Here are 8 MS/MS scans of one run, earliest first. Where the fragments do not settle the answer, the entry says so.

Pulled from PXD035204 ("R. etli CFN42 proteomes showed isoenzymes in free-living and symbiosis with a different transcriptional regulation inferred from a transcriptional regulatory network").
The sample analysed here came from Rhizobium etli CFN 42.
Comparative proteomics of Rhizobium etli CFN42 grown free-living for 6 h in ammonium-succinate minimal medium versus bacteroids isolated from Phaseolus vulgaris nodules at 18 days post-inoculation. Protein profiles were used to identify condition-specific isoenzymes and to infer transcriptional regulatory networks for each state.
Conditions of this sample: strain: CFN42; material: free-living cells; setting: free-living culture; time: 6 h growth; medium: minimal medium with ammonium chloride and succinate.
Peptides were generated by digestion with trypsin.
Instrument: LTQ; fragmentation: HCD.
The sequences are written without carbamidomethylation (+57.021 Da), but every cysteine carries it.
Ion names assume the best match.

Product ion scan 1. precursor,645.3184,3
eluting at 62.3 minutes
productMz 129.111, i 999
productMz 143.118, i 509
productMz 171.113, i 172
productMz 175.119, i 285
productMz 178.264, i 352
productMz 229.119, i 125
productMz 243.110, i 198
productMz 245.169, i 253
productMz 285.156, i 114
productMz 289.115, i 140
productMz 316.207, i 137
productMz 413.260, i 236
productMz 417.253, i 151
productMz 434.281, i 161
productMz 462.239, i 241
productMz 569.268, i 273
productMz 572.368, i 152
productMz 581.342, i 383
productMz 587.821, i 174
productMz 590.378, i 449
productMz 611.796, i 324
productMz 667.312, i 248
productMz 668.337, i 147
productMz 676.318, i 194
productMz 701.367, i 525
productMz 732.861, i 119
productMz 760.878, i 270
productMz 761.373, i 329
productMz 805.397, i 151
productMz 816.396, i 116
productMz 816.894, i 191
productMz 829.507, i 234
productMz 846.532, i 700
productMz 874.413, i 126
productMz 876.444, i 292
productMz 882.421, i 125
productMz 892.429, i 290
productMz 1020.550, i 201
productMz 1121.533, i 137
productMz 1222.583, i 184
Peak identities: 175.119 (y1), 569.268 (y5), 668.337 (y6), 805.397 (y7), 892.429 (y8), 1121.533 (y10), 1222.583 (y11), 611.796 (y11^2), 676.318 (y12^2), 732.861 (y13^2), 761.373 (y14^2), 882.421 (y16^2), 171.113 (b2), 285.156 (b3), 874.413 (y8-H2O), 667.312 (y12-H2O^2), 816.396 (y15-H2O^2), 143.118 (a2), 816.894 (y15-H2O^2 13C)
Assignment: GINQGLQ(+0.98)TTQSHVSSGYR
Assignment confidence: 0.98
Molecular formula: C80H128N26O30
Explained intensity: 39%
Protein: Flagellin (flaCch2, Q2KCF0)
Location: 19-36
Observed mass: 1932.933 Da

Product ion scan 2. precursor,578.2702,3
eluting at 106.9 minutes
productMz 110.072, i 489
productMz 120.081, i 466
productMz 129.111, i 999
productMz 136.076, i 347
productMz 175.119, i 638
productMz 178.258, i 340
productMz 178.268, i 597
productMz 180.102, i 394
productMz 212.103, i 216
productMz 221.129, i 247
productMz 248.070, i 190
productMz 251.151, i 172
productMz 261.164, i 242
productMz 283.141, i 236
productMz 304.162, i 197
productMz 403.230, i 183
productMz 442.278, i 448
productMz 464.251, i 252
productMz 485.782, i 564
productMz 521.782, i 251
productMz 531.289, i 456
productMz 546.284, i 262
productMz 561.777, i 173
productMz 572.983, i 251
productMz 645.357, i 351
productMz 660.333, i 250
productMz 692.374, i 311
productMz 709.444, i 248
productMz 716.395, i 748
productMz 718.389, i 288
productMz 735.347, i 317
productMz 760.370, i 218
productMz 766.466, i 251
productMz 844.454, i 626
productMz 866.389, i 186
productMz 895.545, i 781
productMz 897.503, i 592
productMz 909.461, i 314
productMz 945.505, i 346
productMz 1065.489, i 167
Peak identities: 175.119 (y1), 403.230 (y3), 531.289 (y5), 660.333 (y6), 1065.489 (y9), 248.070 (b2), 110.072 (Imm-H), 120.081 (Imm-F)
Assignment: SCLAHVFEEEGALDR
Assignment confidence: 0.90
Molecular formula: C73H113N21O26S
Explained intensity: 19%
Protein: Dihydroorotase (pyrC, Q2KCZ6)
Location: 273-287
Observed mass: 1731.789 Da
Termini: one end was not made by the enzyme

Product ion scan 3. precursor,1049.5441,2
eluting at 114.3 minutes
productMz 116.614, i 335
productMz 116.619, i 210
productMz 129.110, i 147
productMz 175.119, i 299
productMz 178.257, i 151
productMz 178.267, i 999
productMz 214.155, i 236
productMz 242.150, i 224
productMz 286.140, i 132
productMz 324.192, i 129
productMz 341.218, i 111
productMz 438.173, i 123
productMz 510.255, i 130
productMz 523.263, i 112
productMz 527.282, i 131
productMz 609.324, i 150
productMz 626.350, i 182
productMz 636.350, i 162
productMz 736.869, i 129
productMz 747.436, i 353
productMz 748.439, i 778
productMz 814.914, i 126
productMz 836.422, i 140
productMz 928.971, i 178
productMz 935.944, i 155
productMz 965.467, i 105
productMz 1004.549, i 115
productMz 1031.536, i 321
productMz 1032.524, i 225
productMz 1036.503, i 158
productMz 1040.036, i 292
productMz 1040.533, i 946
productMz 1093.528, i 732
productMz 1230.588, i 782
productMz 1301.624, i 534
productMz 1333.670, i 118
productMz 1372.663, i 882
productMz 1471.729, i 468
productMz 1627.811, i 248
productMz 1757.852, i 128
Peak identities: 175.119 (y1), 523.263 (y4), 636.350 (y5), 836.422 (y7), 965.467 (y8), 1036.503 (y9), 1093.528 (y10), 1230.588 (y11), 1301.624 (y12), 1372.663 (y13), 1471.729 (y14), 1627.811 (y16), 242.150 (b2), 341.218 (b3), 527.282 (b5), 626.350 (b6), 1004.549 (b10), 324.192 (b3-NH3), 510.255 (b5-NH3), 609.324 (b6-NH3), 214.155 (a2), 1040.036 (precursor-H2O^2), 1040.533 (precursor-NH3^2), 286.140 (internal-VEG)
Assignment: QIVEGVVAAHGAEAEISFNR at M+1
Assignment confidence: 0.99
Molecular formula: C91H145N27O30
Explained intensity: 62%
Protein: Hyppurate hydrolase protein (hipO, Q2K3K5)
Location: 276-295
Observed mass: 2097.074 Da (M+1 peak)

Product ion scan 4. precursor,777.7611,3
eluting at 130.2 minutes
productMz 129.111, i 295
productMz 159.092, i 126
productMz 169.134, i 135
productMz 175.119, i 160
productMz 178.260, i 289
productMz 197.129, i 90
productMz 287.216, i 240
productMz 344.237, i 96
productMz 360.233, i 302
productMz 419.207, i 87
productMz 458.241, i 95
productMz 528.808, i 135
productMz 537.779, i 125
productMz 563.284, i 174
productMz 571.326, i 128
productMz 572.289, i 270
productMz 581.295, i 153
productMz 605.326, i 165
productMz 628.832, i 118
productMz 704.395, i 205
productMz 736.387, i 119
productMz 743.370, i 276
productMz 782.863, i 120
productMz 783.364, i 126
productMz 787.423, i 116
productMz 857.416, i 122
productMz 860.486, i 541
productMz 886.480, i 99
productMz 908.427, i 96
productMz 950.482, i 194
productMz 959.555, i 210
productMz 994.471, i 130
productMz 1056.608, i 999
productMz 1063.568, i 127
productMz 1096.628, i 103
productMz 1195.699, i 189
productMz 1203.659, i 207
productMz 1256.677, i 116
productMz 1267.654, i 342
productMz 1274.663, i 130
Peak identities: 175.119 (y1), 605.326 (y5), 704.395 (y6), 860.486 (y8), 959.555 (y9), 1056.608 (y10), 528.808 (y10^2), 787.423 (b7), 537.779 (b9^2), 581.295 (b10^2), 1274.663 (b11), 419.207 (b4-NH3), 572.289 (b10-H2O^2), 628.832 (b11-H2O^2), 169.134 (internal-PV-CO), 197.129 (internal-PV), 159.092 (Imm-W)
Assignment: LANHITHWTSLPVGVVTLSER at M+1
Assignment confidence: 0.90
Molecular formula: C105H168N30O30
Explained intensity: 49%
Protein: Exopolyphosphatase protein (ppx1, Q2KC37)
Location: 252-272
Observed mass: 2330.261 Da (M+1 peak)

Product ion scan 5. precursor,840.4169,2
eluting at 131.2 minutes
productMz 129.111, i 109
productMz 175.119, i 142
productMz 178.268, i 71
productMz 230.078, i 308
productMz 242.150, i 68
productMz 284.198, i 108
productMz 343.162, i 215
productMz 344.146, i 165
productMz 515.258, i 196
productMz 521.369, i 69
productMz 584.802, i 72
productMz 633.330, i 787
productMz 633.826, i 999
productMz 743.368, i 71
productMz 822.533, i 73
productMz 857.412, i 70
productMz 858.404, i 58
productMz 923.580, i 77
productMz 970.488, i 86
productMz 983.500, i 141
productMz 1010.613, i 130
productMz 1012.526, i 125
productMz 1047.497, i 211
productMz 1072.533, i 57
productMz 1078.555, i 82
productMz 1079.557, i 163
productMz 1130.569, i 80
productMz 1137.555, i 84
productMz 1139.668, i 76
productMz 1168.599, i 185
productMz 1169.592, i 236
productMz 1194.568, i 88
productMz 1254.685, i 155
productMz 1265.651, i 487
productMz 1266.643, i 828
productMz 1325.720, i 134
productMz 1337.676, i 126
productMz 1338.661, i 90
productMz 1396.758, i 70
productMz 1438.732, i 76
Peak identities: none
Assignment: no reliable match
Observed mass: 1678.819 Da

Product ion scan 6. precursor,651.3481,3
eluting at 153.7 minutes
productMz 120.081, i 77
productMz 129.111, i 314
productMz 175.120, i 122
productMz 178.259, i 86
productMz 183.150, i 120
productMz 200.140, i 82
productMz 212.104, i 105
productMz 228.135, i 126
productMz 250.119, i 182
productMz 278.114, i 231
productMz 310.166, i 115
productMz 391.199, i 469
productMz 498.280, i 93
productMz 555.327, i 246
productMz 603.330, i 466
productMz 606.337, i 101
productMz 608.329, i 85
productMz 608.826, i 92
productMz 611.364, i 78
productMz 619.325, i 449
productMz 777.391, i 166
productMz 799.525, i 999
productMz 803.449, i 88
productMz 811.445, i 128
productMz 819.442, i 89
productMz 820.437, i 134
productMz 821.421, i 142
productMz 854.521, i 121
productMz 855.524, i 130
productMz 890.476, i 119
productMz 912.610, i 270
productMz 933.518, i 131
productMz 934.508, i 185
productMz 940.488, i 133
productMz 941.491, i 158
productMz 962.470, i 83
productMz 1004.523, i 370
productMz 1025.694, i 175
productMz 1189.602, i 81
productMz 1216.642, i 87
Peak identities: 175.120 (y1), 619.325 (y5), 310.166 (y5^2), 819.442 (y7), 821.421 (b7), 934.508 (b8), 555.327 (y5-CH4SO), 1216.642 (b11-H2O), 608.826 (b11-H2O^2)
Assignment: N(+0.98)NIHIIDLAQTVPM(+15.99)LSR
Assignment confidence: 0.35
Also possible: NN(+0.98)IHIIDLAQTVPM(+15.99)LSR (0.20); NNIHIIDLAQ(+0.98)TVPM(+15.99)LSR (0.20)
The fragments leave the site open.
Observed mass: 1951.022 Da

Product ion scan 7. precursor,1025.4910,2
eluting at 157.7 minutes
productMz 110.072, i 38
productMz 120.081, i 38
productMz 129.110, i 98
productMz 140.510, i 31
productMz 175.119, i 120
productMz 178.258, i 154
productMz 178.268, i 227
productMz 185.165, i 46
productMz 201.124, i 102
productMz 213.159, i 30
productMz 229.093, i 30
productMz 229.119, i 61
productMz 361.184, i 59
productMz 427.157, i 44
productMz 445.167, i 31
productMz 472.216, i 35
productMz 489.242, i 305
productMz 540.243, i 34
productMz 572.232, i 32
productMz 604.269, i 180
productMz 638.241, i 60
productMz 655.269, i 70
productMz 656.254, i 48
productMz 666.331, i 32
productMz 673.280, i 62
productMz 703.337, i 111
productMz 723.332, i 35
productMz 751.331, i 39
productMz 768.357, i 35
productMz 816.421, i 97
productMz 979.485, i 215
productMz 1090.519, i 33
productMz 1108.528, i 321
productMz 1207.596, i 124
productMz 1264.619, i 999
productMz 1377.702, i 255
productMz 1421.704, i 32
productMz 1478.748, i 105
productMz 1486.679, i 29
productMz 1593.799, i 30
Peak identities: 175.119 (y1), 361.184 (y3), 489.242 (y4), 604.269 (y5), 703.337 (y6), 816.421 (y7), 979.485 (y8), 1108.528 (y9), 1207.596 (y10), 1264.619 (y11), 1377.702 (y12), 1478.748 (y13), 229.119 (b2), 572.232 (b5), 673.280 (b6), 472.216 (y4-NH3), 1090.519 (y9-H2O), 655.269 (b6-H2O), 656.254 (b6-NH3), 768.357 (b7-H2O), 201.124 (a2), 185.165 (internal-LV-CO), 213.159 (internal-LV), 229.093 (internal-NN), 445.167 (internal-N(+0.98)NNT)
Assignment: DLN(+0.98)NNTIGVEYLVDQGER
Assignment confidence: 0.40
Also possible: DLNN(+0.98)NTIGVEYLVDQGER (0.30); DLNNN(+0.98)TIGVEYLVDQGER (0.25)
The fragments leave the site open.
Protein: Outer membrane protein assembly factor BamA (omp1, Q2K8Y0)
Location: 342-359
Observed mass: 2048.967 Da

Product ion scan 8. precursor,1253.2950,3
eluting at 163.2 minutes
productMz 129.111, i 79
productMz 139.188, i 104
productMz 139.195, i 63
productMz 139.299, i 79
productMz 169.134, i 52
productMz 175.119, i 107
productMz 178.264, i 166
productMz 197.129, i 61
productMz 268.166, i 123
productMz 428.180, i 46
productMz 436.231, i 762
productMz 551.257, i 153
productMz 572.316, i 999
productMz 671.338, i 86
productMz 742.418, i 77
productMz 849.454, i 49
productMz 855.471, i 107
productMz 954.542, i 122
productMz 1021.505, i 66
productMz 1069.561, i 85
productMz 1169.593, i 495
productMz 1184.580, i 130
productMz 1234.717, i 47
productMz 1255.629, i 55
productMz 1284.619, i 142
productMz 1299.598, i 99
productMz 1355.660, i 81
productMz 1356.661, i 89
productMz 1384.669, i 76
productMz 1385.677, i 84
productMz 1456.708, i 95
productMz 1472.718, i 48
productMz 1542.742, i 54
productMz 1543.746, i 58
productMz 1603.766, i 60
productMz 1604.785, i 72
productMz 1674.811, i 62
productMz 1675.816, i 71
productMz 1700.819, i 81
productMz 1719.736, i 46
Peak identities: 175.119 (y1), 572.316 (y6), 742.418 (y8), 1169.593 (y12), 1284.619 (y13), 1355.660 (y14), 1456.708 (y15), 1603.766 (y16), 1674.811 (y17), 855.471 (b8), 954.542 (b9), 1069.561 (b10), 1184.580 (b11), 1255.629 (b12), 1384.669 (b13), 1542.742 (b15), 1700.819 (b17), 169.134 (internal-PV-CO), 197.129 (internal-PV), 268.166 (internal-PVA), 428.180 (internal-DPTN), 1356.661 (y14 13C), 1385.677 (b13 13C), 1543.746 (b15 13C), 1675.816 (y17 13C)
Assignment: RVQTADALVDDAESAGTPVAIAFTADPTNDAVPGTAAR at M+3
Assignment confidence: 0.90
Molecular formula: C159H256N46O59
Explained intensity: 64%
Protein: Hypothetical conserved protein (RHE_CH03054, Q2K5R5)
Location: 112-149
Observed mass: 3756.863 Da (M+3 peak)